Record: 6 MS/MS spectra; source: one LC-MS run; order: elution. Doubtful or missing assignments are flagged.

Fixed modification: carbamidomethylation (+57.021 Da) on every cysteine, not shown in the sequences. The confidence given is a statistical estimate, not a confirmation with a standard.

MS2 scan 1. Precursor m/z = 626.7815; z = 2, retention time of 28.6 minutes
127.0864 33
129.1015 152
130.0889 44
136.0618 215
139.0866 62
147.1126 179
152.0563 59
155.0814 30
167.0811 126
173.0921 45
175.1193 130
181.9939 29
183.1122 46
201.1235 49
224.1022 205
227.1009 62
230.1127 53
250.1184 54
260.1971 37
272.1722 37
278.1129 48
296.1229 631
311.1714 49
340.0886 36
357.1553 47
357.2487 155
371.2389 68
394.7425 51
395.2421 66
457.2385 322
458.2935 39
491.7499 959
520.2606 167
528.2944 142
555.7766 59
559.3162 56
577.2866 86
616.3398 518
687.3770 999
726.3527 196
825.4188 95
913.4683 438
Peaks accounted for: 147.1126 -> y1 +K, 260.1971 -> y2 +L, 559.3162 -> y7, 616.3398 -> y8 +G, 687.3770 -> y9 +A, 913.4683 -> y11 +PE, 457.2385 -> y11++, 173.0921 -> b2 +AT, 340.0886 -> b3 +S[Phospho], 129.1015 -> y1-H2O, 491.7499 -> y12-H3PO4++, 155.0814 -> b2-H2O, 227.1009 -> internal PE
Sequence: ATS[Phospho]PEAGGGGGALK 99%

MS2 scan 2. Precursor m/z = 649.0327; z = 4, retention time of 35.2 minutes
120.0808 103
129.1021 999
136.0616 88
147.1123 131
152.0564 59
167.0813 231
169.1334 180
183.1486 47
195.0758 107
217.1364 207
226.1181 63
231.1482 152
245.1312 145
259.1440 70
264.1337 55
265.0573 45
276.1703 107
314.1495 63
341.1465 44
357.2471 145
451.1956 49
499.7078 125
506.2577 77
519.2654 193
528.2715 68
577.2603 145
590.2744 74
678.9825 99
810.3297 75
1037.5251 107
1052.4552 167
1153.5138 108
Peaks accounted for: 147.1123 -> y1 +K, 357.2471 -> y3 +PI, 1153.5138 -> y10, 577.2603 -> y10++, 276.1703 -> b2 +KF, 129.1021 -> y1-H2O, 528.2715 -> y10-H3PO4++, 259.1440 -> b2-NH3, 341.1465 -> internal PQD, 120.0808 -> imm(F)
Sequence: KFPS[Phospho]PPHSSNGHSPQDTSTS[Phospho]PIK 20%; KFPSPPHSSNGHS[Phospho]PQDTSTS[Phospho]PIK 10%; another sequence or form 70%
Same sequence; the site is what is uncertain.

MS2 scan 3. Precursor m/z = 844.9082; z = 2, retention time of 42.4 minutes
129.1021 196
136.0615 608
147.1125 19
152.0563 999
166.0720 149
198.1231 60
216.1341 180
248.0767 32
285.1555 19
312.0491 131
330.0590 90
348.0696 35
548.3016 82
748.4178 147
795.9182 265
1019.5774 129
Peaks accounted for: 147.1125 -> y1 +K, 548.3016 -> y5, 748.4178 -> y7 +SL, 1019.5774 -> y10 +ASI, 216.1341 -> b2 +SK, 129.1021 -> y1-H2O, 198.1231 -> b2-H2O, 285.1555 -> b3-H3PO4, 795.9182 -> p-H3PO4++
Sequence: SKS[Phospho]DATASISLSSNLK 65%; S[Phospho]KSDATASISLSSNLK 10%; SKSDAT[Phospho]ASISLSSNLK 10%; another sequence or form 15%
Same sequence; the site is what is uncertain.

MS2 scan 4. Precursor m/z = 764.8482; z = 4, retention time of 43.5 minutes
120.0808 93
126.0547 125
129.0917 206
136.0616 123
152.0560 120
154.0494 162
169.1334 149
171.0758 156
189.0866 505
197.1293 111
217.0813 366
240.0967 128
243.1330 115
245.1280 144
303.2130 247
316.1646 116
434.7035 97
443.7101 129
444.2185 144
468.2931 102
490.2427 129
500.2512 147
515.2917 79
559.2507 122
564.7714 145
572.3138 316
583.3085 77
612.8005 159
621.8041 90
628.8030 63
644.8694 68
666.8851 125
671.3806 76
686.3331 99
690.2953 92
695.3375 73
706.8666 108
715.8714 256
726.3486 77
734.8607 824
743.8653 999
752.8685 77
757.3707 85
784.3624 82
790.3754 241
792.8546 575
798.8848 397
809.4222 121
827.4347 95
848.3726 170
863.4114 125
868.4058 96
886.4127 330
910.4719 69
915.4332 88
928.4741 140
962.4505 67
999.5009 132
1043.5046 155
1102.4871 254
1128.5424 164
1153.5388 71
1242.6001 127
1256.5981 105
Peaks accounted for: 303.2130 -> y2 +RK, 515.2917 -> y4 +PD, 572.3138 -> y5 +G, 671.3806 -> y6 +V, 792.8546 -> y14++, 217.0813 -> b2 +SE, 886.4127 -> b8, 443.7101 -> b8++, 1102.4871 -> b10 +SE, 827.4347 -> y8-H3PO4, 928.4741 -> y9-H3PO4, 1043.5046 -> y10-H3PO4, 1242.6001 -> y12-H3PO4, 621.8041 -> y12-H3PO4++, 695.3375 -> y13-H3PO4++, 743.8653 -> y14-H3PO4++, 848.3726 -> y15-NH3++, 868.4058 -> b8-H2O, 434.7035 -> b8-H2O++, 189.0866 -> a2, 169.1334 -> internal PV-CO, 197.1293 -> internal PV, 243.1330 -> internal EL, 245.1280 -> internal PF, 316.1646 -> internal PFA, 559.2507 -> internal PFAQD, 583.3085 -> internal PVKEE, 120.0808 -> imm(F)
Sequence: SEPVKEESSELEQPFAQDTS[Phospho]SVGPDRK 50%; SEPVKEESSELEQPFAQDTSS[Phospho]VGPDRK 45%; SEPVKEESSELEQPFAQDT[Phospho]SSVGPDRK 5%
Same sequence; the site is what is uncertain.

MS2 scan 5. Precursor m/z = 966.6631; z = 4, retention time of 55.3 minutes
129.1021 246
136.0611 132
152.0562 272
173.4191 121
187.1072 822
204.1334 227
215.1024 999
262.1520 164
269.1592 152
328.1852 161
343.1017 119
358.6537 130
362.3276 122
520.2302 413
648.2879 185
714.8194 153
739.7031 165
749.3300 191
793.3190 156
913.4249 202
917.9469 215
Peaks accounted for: 204.1334 -> y2 +GK, 520.2302 -> y5 +SND, 648.2879 -> y6 +Q, 749.3300 -> y7 +T, 215.1024 -> b2 +DV, 328.1852 -> b3 +I, 129.1021 -> y1-H2O, 913.4249 -> b9-H3PO4, 187.1072 -> a2
Sequence: DVISNTS[Phospho]DVIGTCEAADVAQKVDEDSAEDTQSNDGK 20%; DVISNTSDVIGTCEAADVAQKVDEDS[Phospho]AEDTQSNDGK 10%; DVISNT[Phospho]SDVIGTCEAADVAQKVDEDSAEDTQSNDGK 10%; DVIS[Phospho]NTSDVIGTCEAADVAQKVDEDSAEDTQSNDGK 10%; another sequence or form 50%
Same sequence; the site is what is uncertain.

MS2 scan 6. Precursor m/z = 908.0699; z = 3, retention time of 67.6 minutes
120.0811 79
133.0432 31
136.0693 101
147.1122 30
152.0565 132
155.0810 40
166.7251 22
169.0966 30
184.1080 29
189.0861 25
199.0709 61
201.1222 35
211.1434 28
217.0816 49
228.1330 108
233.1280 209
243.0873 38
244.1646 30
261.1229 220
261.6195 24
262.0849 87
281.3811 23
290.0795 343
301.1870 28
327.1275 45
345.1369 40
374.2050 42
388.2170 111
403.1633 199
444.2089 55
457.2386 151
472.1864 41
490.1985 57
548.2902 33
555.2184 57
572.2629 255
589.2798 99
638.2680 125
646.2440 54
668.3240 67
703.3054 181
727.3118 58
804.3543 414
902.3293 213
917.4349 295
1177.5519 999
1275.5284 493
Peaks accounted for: 147.1122 -> y1 +K, 244.1646 -> y2 +P, 301.1870 -> y3 +G, 388.2170 -> y4 +S, 555.2184 -> y5 +S[Phospho], 902.3293 -> y8 +TMD, 1275.5284 -> y11 +PYL, 638.2680 -> y11++, 290.0795 -> b2 +CE, 403.1633 -> b3 +L, 490.1985 -> b4 +S, 457.2386 -> y5-H3PO4, 572.2629 -> y6-H3PO4, 703.3054 -> y7-H3PO4, 804.3543 -> y8-H3PO4, 917.4349 -> y9-H3PO4, 1177.5519 -> y11-H3PO4, 589.2798 -> y11-H3PO4++, 472.1864 -> b4-H2O, 646.2440 -> b6-H2O, 133.0432 -> a1, 262.0849 -> a2, 155.0810 -> internal GP, 189.0861 -> internal TD-CO, 199.0709 -> internal TD-H2O, 201.1222 -> internal LS, 211.1434 -> internal LP, 217.0816 -> internal TD, 228.1330 -> internal VQ, 233.1280 -> internal PY-CO, 261.1229 -> internal PY, 327.1275 -> internal QTD-H2O, 345.1369 -> internal QTD, 374.2050 -> internal LPY, 444.2089 -> internal VQTD
Sequence: CELSSSVQTDINLPYLTMDS[Phospho]SGPK 95%; CELSSSVQTDINLPYLTMDSS[Phospho]GPK 5%
Same sequence; the site is what is uncertain.

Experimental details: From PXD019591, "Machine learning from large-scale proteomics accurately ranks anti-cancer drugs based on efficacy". This one is from Homo sapiens. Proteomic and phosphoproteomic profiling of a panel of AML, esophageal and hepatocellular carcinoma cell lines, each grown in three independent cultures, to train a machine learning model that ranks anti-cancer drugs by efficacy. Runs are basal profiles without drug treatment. The digest was prepared with trypsin. The peptides were measured on Q Exactive Plus.